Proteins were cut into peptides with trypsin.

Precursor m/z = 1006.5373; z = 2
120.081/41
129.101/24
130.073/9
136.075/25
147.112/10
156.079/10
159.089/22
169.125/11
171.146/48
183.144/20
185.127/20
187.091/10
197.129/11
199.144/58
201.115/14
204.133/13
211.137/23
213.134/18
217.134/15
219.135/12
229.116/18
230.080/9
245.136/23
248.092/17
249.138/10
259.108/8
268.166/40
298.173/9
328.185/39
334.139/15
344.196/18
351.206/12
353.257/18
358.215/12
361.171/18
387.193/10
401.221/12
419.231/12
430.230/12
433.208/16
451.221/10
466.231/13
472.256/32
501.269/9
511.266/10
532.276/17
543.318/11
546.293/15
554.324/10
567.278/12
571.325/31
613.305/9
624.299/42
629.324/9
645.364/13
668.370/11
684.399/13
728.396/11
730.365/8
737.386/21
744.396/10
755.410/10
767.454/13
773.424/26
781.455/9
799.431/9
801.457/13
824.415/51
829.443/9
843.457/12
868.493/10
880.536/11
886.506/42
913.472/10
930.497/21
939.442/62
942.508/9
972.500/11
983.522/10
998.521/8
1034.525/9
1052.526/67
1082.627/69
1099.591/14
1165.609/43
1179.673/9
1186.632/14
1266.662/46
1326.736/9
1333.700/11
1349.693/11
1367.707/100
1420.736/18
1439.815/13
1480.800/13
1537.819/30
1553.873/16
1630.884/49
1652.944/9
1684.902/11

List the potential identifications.
VVEFGITTLIDSLGTDFGK
Probability: 0.99

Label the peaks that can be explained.
120.08 immonium F; 129.10 y1-H2O; 147.11 y1; 199.14 b2; 204.13 y2; 328.19 b3; 334.14 internal-EFG; 351.21 y3; 419.23 internal-FGIT; 433.21 internal-VEFG; 466.23 y4; 532.28 b5; 567.28 y5; 624.30 y6; 645.36 b6; 728.40 b7-H2O; 737.39 y7; 824.42 y8; 829.44 b8-H2O; 939.44 y9; 1034.53 y10-H2O; 1052.53 y10; 1165.61 y11; 1266.66 y12; 1349.69 y13-H2O; 1367.71 y13; 1480.80 y14; 1537.82 y15; 1684.90 y16